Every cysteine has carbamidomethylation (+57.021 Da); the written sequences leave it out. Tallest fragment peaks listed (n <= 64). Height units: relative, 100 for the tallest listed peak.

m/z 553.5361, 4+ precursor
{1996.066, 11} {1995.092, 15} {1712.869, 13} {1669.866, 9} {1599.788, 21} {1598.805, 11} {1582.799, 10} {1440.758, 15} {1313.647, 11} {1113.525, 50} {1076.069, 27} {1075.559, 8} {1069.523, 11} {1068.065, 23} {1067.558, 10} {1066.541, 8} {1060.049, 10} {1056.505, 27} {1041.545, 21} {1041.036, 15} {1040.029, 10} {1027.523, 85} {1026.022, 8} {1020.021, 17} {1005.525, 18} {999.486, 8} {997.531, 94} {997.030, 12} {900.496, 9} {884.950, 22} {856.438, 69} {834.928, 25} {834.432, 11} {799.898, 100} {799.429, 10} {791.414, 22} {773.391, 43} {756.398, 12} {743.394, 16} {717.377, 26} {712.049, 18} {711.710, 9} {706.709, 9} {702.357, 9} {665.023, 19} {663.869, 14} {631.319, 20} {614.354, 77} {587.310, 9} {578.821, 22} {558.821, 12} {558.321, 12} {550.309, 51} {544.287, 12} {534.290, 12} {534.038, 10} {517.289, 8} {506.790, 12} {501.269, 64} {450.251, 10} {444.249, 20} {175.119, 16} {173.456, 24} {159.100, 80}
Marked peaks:
159.100 → z1
175.119 → y1
444.249 → z3
450.251 → z7^2+
501.269 → z4
506.790 → z8^2+
517.289 → y4
544.287 → c5
550.309 → z9^2+
578.821 → z10^2+
614.354 → z5
631.319 → c6
665.023 → z19^3+
702.357 → c7
743.394 → z6
773.391 → c8
791.414 → z15^2+
799.898 → c16^2+
834.928 → z16^2+
856.438 → c17^2+
884.950 → c18^2+
997.030 → z19^2+
999.486 → c10
1027.523 → c20^2+
1056.505 → c11
1113.525 → c12
1313.647 → c14
1440.758 → z13+H
1598.805 → c16
1669.866 → z16+H
ID: DSRPASAAEPGGSLRELGVWR (confident, 99%)
Modified residues: none
Mass error: -1.8 ppm
Intensity explained: 63%
Cleavages seen: 15 of 20
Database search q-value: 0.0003
From protein: Phospholipid transfer protein C2CD2L (C2cd2l, Q80X80)
Taxon: Mus musculus

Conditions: The sample originates from Mus musculus. Sample conditions: run type: fraction series; strain: C57BL/6; material: hippocampus; extract: synaptosome fraction; treatment: DSSO cross-linking; fraction: SCX fraction 17. The digest was prepared with trypsin. Setup: LTQ Orbitrap Elite, ETD.